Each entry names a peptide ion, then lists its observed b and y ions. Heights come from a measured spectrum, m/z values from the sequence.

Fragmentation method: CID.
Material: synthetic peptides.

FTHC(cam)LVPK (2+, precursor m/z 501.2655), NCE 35
[
  147.113 = 1 y1
  228.663 = 2 y4^2+
  244.166 = 35 y2
  249.123 = 7 b2
  330.152 = 1 b5^2+
  343.234 = 8 y3
  377.207 = 100 y6^2+
  379.686 = 2 b6^2+
  386.182 = 11 b3
  428.213 = 20 b7^2+
  456.318 = 7 y4
  546.213 = 2 b4
  616.349 = 19 y5
  659.297 = 12 b5
  753.408 = 23 y6
  758.365 = 57 b6
  854.455 = 2 y7
  855.418 = 3 b7
]

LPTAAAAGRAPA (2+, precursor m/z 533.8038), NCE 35
[
  187.108 = 18 y2
  211.144 = 6 b2
  258.145 = 6 y3
  271.656 = 1 y6^2+
  312.192 = 7 b3
  342.693 = 3 y8^2+
  383.229 = 12 b4
  405.235 = 5 b9^2+
  414.246 = 9 y4
  428.735 = 8 y10^2+
  440.754 = 10 b10^2+
  454.266 = 25 b5
  471.267 = 83 y5
  477.262 = 43 y11^2+
  489.280 = 12 b11^2+
  525.303 = 30 b6
  542.305 = 70 y6
  596.340 = 27 b7
  613.342 = 100 y7
  653.362 = 3 b8
  684.379 = 60 y8
  755.416 = 22 y9
  809.463 = 17 b9
  856.464 = 28 y10
  880.500 = 46 b10
  953.516 = 2 y11
]

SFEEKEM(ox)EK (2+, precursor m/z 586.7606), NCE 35
[
  235.108 = 46 b2
  276.155 = 43 y2
  311.148 = 4 b5^2+
  340.668 = 7 y5^2+
  364.150 = 25 b3
  405.189 = 14 y6^2+
  423.191 = 39 y3
  449.187 = 4 b7^2+
  469.710 = 61 y7^2+
  493.193 = 29 b4
  513.708 = 18 b8^2+
  543.245 = 68 y8^2+
  552.233 = 68 y4
  621.288 = 7 b5
  680.328 = 68 y5
  750.330 = 36 b6
  809.371 = 89 y6
  897.366 = 54 b7
  938.414 = 100 y7
  1026.408 = 39 b8
]

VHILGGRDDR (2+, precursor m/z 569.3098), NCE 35
[
  175.119 = 10 y1
  237.135 = 6 b2
  290.146 = 37 y2
  350.219 = 7 b3
  451.246 = 3 y8^2+
  463.303 = 4 b4
  482.254 = 2 b9^2+
  520.324 = 36 b5
  561.274 = 100 y4
  618.295 = 1 y5
  675.317 = 2 y6
  733.447 = 2 b7
  788.401 = 2 y7
  848.474 = 74 b8
  901.485 = 2 y8
  963.501 = 22 b9
]

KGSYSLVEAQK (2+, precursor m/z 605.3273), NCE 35
[
  186.124 = 3 b2
  273.156 = 1 b3
  275.171 = 4 y2
  344.205 = 3 y6^2+
  346.208 = 34 y3
  432.727 = 11 b8^2+
  436.219 = 6 b4
  468.245 = 3 b9^2+
  469.253 = 1 y8^2+
  475.251 = 31 y4
  523.251 = 7 b5
  532.275 = 3 b10^2+
  541.280 = 8 y10^2+
  574.320 = 31 y5
  636.335 = 14 b6
  687.404 = 14 y6
  735.404 = 27 b7
  774.436 = 35 y7
  864.446 = 51 b8
  935.483 = 30 b9
  937.499 = 13 y8
  1024.531 = 24 y9
  1063.542 = 54 b10
  1081.552 = 100 y10
]

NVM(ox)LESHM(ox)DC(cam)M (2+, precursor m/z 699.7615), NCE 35
[
  214.119 = 5 b2
  310.089 = 11 y2
  355.109 = 2 y5^2+
  361.154 = 14 b3
  425.116 = 4 y3
  474.238 = 9 b4
  487.707 = 2 b8^2+
  545.221 = 18 b9^2+
  572.151 = 7 y4
  593.206 = 27 y9^2+
  603.281 = 34 b5
  625.236 = 97 b10^2+
  642.740 = 40 y10^2+
  690.313 = 100 b6
  709.210 = 12 y5
  796.242 = 26 y6
  827.372 = 3 b7
  925.285 = 18 y7
  974.407 = 4 b8
  1038.369 = 19 y8
  1089.434 = 31 b9
  1185.404 = 20 y9
  1249.465 = 4 b10
]

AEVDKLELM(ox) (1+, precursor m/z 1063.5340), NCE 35
[
  415.182 = 3 b4
  521.264 = 2 y4
  543.277 = 10 b5
  649.359 = 7 y5
  656.361 = 39 b6
  764.386 = 7 y6
  785.404 = 49 b7
  863.454 = 11 y7
  898.488 = 100 b8
]

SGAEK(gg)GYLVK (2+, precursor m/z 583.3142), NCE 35
[
  216.098 = 9 b3
  246.181 = 29 y2
  345.140 = 14 b4
  359.265 = 37 y3
  411.248 = 7 y6^2+
  460.727 = 1 b8^2+
  475.769 = 23 y7^2+
  510.261 = 1 b9^2+
  511.287 = 100 y8^2+
  522.329 = 24 y4
  539.798 = 23 y9^2+
  587.278 = 4 b5
  644.300 = 10 b6
  807.363 = 28 b7
  821.488 = 64 y6
  920.447 = 35 b8
  950.531 = 22 y7
  1019.516 = 77 b9
  1021.568 = 6 y8
]